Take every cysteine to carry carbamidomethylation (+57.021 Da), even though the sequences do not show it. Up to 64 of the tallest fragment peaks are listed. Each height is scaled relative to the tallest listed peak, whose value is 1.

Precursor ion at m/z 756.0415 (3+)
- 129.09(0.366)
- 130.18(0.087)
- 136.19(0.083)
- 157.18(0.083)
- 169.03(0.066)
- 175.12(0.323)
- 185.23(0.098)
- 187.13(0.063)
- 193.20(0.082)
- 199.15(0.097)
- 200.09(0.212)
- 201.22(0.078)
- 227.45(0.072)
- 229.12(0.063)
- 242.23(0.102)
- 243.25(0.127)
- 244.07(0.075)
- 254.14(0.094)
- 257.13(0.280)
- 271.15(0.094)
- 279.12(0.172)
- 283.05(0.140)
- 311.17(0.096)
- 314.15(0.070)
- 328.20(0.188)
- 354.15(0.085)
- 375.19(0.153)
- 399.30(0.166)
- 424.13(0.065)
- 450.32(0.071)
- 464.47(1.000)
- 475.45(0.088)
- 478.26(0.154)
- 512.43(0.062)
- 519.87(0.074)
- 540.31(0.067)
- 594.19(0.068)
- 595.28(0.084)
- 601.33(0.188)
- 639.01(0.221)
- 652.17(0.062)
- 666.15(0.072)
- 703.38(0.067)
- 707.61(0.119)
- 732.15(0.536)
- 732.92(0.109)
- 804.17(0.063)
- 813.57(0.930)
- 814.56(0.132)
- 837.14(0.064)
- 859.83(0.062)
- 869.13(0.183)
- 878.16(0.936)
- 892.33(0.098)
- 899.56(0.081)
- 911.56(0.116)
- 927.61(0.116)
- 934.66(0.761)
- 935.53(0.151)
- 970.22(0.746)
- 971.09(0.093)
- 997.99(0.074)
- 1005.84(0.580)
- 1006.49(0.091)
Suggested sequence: GAQAALEYGESFDGIRPETVR - near certain
Chemical formula: C98H152N28O34
Calculated monoisotopic mass: 2265.1026 Da
Mass error: +0.0 ppm
Share of listed intensity explained: 68%
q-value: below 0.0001
Precursor neutral mass: 2265.103 Da
Interpreted peaks:
129.09 → b2
136.19 → imm. Y
157.18 → y1-H2O
175.12 → y1
229.12 → a3
257.13 → b3
311.17 → b4-NH3
328.20 → b4
375.19 → y3
399.30 → b5
464.47 → y8++
512.43 → b6
595.28 → y10++
601.33 → y5
639.01 → y11++
703.38 → y12++
732.15 → y13++
813.57 → y14++
869.13 → y15-H2O++
878.16 → y15++
927.61 → y8
934.66 → y16++
970.22 → y17++
1005.84 → y18++

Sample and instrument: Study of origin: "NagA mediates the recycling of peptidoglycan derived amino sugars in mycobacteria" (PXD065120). Sample organism: Mycolicibacterium smegmatis. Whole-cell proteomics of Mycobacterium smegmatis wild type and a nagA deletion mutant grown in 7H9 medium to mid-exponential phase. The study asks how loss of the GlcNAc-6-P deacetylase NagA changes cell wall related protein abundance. Sample conditions: material: whole cells; medium: Middlebrook 7H9; time: mid-exponential phase (OD600 0.8); genotype: wild type. For digestion, trypsin was used. The mass spectrometer used for acquisition was Orbitrap Fusion. Low-resolution MS/MS; allow 0.5 m/z on fragment masses.